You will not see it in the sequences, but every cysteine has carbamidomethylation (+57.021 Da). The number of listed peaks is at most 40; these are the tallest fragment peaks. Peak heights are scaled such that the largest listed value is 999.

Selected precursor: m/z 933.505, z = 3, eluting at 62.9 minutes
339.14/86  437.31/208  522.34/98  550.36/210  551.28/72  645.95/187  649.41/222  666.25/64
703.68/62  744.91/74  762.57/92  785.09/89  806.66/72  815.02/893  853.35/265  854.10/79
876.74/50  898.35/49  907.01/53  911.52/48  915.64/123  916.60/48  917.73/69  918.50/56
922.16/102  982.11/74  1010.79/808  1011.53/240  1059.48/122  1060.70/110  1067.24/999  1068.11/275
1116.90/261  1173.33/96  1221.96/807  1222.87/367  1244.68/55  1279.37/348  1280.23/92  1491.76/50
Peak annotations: 806.66 = y6; 645.95 = y11^2; 703.68 = y12^2; 785.09 = y13^2; 982.11 = y16^2; 1010.79 = y17^2; 1067.24 = y18^2; 1116.90 = y19^2; 744.91 = y19^3; 1173.33 = y20^2; 1221.96 = y21^2; 815.02 = y21^3; 1279.37 = y22^2; 666.25 = b6; 339.14 = b3-H2O; 437.31 = b4-NH3; 550.36 = b5-NH3; 649.41 = b6-NH3; 1491.76 = b13-NH3; 853.35 = y14^2 or y22^3; 551.28 = b5-NH3 13C
Rank 1: QLDPLVIGQEHYDTARGVQYVLQR (confidence 99%)
PTMs: none
Elemental formula: C124H196N36O38
Theoretical neutral mass: 2797.4511 Da
Intensity explained: 74%
Backbone bonds with an ion: 11 of 23
Neutral mass: 2797.493 Da
Residues whose order the peaks leave open: Q1-L2, Q9-H11, T14-V18, Q19-R24

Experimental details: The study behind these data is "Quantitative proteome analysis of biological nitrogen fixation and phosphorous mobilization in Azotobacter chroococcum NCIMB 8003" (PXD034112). The peptides result from digestion with trypsin. The spectra come from Orbitrap Fusion, and fragmentation was by CID. Fragment m/z values are accurate only to about 0.5.